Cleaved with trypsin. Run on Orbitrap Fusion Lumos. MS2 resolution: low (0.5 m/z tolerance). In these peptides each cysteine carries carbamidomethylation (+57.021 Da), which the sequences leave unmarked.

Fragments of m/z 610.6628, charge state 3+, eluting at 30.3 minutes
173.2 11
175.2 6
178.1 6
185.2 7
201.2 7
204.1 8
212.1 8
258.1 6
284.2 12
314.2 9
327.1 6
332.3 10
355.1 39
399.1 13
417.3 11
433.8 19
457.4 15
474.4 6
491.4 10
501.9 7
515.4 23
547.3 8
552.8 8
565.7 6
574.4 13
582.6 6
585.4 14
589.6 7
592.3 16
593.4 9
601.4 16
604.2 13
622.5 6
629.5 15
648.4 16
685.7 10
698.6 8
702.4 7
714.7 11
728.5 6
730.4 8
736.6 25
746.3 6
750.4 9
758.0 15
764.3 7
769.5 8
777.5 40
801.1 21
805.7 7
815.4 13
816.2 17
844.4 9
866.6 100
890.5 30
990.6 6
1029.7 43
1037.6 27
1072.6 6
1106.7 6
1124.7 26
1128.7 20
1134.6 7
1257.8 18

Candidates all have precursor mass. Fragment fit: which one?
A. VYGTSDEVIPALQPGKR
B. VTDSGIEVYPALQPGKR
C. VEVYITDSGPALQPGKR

Candidate B. The b and y ions that match come to 8 for A, 19 for B and 10 for C.

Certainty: 0.99
Peak labels: {"a2": 173.2, "y1": 175.2, "b2": 201.2, "y8^2+": 433.8, "y4": 457.4, "y9^2+": 515.4, "y5": 585.4, "y11^2+": 629.5, "y6": 698.6, "b7": 702.4, "y13^2+": 714.7, "y14^2+": 758.0, "y7": 769.5, "y15^2+": 815.4, "y8": 866.6, "y9": 1029.7, "y10": 1128.7, "y11": 1257.8}